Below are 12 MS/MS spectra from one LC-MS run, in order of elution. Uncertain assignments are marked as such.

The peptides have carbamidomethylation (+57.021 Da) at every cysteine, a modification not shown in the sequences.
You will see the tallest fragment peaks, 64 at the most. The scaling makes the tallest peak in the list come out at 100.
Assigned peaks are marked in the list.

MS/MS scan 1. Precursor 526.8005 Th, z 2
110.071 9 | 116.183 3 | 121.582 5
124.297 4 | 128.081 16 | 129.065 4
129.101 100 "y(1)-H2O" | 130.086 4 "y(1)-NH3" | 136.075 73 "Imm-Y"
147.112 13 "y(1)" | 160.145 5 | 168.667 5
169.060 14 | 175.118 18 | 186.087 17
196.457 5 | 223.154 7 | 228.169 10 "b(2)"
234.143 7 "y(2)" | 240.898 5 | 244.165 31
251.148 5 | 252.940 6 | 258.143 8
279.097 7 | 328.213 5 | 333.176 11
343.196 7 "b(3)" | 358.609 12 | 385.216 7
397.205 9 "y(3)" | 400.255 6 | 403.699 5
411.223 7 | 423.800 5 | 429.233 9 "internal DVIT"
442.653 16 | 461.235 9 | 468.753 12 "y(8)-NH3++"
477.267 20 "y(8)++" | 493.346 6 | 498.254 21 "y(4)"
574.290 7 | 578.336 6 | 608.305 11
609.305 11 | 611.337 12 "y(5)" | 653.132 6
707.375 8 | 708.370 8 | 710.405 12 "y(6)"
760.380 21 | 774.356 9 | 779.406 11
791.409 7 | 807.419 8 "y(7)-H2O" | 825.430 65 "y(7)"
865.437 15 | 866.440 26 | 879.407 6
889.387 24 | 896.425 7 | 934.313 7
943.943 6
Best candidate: VKDVITYSK (prob. 99%)
Observed mass: 1051.586 Da

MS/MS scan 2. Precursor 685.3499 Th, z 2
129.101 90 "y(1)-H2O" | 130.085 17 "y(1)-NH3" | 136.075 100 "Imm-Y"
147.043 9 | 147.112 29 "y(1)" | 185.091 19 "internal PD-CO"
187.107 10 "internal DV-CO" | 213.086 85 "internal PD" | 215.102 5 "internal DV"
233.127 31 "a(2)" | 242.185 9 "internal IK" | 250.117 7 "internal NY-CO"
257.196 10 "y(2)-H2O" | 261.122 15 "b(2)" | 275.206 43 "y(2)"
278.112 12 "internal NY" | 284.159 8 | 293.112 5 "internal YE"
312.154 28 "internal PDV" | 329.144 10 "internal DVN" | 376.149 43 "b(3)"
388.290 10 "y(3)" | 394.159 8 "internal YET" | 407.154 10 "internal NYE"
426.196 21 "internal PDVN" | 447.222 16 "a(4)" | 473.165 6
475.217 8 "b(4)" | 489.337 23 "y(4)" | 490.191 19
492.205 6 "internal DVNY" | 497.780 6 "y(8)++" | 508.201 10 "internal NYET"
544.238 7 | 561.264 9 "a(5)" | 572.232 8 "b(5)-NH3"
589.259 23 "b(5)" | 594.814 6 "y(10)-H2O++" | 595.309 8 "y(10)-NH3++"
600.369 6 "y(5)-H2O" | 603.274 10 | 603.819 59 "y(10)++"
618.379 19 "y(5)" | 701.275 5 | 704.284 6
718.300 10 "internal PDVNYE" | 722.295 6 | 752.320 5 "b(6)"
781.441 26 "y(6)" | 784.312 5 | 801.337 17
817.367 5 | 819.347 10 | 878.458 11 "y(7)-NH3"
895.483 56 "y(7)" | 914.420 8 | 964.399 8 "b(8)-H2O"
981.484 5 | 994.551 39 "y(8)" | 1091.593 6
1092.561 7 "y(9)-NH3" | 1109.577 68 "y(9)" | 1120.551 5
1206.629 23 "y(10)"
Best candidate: YPDVNYETIKK (prob. 99%)
Observed mass: 1368.685 Da

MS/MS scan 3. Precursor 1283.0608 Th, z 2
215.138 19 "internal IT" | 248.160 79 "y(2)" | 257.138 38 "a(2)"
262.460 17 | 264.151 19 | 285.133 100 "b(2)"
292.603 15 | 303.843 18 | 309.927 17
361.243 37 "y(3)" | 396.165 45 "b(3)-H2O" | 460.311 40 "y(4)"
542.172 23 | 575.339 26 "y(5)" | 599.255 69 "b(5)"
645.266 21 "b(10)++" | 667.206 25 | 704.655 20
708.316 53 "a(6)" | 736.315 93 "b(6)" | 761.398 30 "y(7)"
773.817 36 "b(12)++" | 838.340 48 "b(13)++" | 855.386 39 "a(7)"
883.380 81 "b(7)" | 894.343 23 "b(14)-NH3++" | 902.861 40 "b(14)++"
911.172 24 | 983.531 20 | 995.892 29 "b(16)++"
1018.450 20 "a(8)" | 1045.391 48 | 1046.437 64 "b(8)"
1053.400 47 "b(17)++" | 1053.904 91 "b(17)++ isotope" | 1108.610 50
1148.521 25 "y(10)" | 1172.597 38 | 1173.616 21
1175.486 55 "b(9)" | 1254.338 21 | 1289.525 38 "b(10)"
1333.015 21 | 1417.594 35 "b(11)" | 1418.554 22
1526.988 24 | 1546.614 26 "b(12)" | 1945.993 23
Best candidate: HFEGQHFYENQEEEGEDVITK (prob. 90%)
Observed mass: 2564.107 Da

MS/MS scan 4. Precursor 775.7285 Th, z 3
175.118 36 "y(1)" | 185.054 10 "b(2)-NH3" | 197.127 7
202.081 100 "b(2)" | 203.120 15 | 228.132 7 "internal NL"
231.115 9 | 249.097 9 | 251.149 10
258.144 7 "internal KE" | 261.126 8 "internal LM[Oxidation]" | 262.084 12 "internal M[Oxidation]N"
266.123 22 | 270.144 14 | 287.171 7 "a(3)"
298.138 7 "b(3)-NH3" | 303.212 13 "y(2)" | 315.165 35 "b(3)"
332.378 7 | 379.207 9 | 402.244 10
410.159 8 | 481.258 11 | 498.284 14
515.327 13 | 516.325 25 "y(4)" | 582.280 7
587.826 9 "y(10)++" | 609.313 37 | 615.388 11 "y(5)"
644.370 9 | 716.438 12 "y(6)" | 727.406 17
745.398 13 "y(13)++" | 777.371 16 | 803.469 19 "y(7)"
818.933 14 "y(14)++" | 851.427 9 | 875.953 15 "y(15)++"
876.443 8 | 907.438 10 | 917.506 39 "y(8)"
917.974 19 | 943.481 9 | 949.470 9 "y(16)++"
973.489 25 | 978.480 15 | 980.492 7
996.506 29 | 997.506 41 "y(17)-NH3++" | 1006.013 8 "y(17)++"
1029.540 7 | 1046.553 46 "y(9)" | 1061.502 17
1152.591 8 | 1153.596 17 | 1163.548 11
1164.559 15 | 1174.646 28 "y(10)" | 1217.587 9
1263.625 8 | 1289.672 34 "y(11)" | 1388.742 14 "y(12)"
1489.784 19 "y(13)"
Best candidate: SNLLM[Oxidation]NFTVDKENSTVNVKR (prob. 99%)
Observed mass: 2324.164 Da

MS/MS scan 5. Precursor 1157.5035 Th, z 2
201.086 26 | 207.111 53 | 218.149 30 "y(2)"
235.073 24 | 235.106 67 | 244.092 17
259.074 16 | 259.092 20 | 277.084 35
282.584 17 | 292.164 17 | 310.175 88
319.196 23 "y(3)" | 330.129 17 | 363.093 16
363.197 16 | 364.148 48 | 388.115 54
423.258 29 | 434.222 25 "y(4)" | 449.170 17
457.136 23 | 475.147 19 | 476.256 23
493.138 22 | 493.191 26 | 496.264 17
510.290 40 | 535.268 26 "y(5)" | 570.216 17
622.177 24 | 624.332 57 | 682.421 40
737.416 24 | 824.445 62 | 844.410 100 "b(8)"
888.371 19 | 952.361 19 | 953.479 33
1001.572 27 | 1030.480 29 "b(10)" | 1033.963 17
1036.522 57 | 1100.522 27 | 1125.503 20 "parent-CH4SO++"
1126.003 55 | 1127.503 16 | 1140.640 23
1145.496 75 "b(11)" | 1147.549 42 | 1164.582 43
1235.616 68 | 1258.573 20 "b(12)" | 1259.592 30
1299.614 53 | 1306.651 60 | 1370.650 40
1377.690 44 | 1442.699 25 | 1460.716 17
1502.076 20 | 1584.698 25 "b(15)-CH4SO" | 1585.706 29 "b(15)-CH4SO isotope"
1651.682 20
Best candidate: SREGTVVDADDLM[Oxidation]QDMTDTAK (prob. 65%) / SREGTVVDADDLMQDM[Oxidation]TDTAK (prob. 25%)
The doubt is over which residue is modified.
Observed mass: 2312.992 Da

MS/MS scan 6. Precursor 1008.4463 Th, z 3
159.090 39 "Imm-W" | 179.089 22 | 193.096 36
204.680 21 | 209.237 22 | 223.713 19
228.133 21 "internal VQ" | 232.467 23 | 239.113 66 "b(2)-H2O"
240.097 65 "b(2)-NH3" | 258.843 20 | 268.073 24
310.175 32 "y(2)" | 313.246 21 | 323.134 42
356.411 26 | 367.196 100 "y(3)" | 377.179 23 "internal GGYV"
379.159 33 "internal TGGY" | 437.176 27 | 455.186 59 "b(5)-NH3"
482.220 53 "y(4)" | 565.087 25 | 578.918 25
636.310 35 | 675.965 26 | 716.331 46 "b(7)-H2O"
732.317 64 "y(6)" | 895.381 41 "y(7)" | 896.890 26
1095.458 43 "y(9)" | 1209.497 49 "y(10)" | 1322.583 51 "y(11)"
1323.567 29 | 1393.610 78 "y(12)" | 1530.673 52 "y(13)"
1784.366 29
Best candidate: QQTGGYVQQETSWHALNAEYSYDGYK (prob. 90%)
Observed mass: 3022.317 Da

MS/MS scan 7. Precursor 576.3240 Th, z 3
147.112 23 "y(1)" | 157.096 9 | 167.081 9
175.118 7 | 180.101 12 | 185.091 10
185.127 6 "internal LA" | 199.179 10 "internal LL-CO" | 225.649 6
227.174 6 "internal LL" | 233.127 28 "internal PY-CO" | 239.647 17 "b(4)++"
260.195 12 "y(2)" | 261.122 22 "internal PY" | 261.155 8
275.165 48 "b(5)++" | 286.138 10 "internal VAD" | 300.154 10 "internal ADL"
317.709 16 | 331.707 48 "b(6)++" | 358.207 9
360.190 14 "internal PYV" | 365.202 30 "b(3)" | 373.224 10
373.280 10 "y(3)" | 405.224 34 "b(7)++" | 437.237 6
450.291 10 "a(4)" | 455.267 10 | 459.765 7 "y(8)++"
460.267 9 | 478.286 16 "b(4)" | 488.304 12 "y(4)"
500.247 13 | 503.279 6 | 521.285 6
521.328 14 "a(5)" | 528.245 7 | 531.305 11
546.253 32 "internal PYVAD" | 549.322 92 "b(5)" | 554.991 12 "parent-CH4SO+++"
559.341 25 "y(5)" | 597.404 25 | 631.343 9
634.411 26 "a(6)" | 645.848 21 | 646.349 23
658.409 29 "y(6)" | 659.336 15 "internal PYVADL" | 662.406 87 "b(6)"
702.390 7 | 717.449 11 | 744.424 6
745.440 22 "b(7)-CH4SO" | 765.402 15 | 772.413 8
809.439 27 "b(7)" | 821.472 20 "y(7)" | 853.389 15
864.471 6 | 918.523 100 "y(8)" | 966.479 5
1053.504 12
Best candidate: ARHLALM[Oxidation]PYVADLLK (prob. 99%)
Observed mass: 1725.950 Da

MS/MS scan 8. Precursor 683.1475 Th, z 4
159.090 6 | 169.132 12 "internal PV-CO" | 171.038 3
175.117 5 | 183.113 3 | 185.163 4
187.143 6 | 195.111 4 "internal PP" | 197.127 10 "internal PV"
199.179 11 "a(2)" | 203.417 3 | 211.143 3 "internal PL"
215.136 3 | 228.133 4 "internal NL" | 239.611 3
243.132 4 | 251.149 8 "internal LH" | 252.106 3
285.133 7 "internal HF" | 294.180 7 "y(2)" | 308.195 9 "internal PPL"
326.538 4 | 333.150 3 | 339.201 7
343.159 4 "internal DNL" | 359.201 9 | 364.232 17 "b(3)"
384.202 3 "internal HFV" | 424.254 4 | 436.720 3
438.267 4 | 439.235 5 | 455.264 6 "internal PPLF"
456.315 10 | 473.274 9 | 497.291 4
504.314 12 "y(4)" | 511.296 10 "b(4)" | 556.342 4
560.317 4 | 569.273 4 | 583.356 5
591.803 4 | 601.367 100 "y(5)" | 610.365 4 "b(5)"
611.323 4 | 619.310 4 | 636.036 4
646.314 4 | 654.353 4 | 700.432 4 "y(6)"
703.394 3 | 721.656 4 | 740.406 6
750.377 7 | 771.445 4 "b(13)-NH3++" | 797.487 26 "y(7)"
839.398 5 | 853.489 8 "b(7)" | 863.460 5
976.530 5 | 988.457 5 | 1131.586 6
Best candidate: ILHFVKDLHVIKDNLFPVPPLFK (prob. 90%)
Observed mass: 2728.561 Da

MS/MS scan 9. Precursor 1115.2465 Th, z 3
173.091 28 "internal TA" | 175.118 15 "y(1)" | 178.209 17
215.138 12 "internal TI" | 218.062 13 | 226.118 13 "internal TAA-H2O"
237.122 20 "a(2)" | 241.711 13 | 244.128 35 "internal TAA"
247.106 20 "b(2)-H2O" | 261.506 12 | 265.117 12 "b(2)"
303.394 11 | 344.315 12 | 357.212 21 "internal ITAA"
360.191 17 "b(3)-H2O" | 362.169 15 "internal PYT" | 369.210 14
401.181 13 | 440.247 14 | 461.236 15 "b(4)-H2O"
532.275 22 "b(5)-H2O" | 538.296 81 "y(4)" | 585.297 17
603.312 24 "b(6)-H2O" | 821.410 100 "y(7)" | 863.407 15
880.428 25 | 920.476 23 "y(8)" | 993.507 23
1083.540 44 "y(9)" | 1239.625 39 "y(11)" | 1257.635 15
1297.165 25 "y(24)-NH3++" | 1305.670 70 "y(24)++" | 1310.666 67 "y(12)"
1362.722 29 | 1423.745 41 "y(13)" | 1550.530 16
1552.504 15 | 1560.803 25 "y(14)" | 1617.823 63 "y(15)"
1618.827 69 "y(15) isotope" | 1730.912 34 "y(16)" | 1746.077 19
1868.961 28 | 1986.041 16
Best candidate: YTITAALPYTNGPIHIGHLAGVYVPADIYSR (prob. 90%)
Observed mass: 3342.718 Da

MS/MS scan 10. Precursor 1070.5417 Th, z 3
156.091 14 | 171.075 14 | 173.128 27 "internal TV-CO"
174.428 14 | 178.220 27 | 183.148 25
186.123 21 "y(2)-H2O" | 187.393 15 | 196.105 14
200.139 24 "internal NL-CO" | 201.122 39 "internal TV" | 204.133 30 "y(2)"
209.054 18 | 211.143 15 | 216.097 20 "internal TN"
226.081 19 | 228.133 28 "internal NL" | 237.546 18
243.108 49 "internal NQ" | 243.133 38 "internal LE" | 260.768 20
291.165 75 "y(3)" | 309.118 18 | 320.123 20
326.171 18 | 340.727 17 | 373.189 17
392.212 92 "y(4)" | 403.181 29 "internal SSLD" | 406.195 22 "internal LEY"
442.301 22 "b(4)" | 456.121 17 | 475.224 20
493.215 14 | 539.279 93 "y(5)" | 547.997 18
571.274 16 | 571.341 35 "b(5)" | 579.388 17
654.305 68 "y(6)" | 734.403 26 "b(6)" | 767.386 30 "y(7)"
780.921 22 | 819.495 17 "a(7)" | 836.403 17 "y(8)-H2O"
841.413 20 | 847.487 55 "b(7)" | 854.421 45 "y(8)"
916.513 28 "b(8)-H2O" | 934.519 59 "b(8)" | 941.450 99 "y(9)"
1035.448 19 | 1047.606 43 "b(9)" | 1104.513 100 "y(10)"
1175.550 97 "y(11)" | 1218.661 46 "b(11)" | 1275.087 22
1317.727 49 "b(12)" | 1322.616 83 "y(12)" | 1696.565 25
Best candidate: KTVLEYLSLGNVNQTNLFAYSSLDFTSGK (prob. 99%)
Observed mass: 3208.603 Da

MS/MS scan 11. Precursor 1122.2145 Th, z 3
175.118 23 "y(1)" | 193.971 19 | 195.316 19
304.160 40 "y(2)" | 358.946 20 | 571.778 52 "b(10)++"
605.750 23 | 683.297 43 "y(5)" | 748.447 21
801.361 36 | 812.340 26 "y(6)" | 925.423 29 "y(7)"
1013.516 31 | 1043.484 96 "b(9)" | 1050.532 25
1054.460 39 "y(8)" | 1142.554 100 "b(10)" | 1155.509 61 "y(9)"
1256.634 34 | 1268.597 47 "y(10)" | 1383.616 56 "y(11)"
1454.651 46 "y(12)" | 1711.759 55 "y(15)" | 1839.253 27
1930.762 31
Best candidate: ELVKDEEAEVIVLSVGAEADITELESYEER (prob. 90%)
Observed mass: 3363.622 Da

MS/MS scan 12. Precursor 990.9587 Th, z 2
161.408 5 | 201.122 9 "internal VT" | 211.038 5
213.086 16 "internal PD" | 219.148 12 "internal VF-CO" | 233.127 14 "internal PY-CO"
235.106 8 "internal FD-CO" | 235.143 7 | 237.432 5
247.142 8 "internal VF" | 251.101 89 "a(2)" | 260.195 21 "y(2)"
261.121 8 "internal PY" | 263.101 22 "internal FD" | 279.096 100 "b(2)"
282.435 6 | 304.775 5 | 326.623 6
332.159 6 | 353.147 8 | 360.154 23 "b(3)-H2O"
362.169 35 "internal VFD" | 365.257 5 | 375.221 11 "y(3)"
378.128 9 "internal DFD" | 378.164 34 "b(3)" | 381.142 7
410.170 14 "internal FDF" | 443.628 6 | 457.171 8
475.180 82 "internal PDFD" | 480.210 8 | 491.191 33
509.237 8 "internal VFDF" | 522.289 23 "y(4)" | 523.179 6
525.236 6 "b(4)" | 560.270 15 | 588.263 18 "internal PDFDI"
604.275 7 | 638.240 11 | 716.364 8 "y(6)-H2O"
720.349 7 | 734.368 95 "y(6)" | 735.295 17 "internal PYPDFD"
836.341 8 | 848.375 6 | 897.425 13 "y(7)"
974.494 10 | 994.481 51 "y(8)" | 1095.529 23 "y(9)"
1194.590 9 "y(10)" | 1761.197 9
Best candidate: DYVFDFVTPYPDFDIK (prob. 99%)
Observed mass: 1979.903 Da

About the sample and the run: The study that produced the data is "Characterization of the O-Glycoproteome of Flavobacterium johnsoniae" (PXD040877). The sample under study is from Flavobacterium johnsoniae UW101. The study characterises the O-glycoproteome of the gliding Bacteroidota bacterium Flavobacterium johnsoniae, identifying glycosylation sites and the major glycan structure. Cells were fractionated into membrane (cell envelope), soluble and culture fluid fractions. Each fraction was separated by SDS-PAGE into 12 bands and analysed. Proteins were cut into peptides with trypsin. MS instrument: Orbitrap Fusion Lumos.